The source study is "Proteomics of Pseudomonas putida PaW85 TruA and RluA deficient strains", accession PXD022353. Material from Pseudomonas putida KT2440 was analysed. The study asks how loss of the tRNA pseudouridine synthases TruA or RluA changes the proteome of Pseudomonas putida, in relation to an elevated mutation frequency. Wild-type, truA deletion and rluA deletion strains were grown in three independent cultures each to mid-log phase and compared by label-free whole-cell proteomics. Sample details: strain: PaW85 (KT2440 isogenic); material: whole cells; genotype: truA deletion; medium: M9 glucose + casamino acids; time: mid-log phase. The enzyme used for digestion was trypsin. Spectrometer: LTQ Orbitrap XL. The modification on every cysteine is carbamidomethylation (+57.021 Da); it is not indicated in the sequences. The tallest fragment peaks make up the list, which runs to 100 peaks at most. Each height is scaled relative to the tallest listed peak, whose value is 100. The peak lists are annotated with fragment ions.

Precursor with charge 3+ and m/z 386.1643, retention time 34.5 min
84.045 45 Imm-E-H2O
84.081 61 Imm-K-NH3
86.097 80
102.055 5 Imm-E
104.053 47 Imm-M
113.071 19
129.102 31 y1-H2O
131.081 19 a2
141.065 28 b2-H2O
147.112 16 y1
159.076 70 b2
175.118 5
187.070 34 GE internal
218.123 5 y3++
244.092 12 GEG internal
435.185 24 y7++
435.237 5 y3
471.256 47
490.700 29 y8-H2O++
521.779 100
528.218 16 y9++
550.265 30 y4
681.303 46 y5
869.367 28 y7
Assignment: TGEGMMDCKK
Assignment confidence: very strong
PTMs: only the fixed ones
Molecular formula: C44H77N13O17S3
Mass error: -1.0 ppm
From protein: Elongation factor Ts (tsf, Q88MH9)
Protein's organism: Pseudomonas putida
Neutral mass: 1155.471 Da
Order taken from the database: G4-M5, C8-K9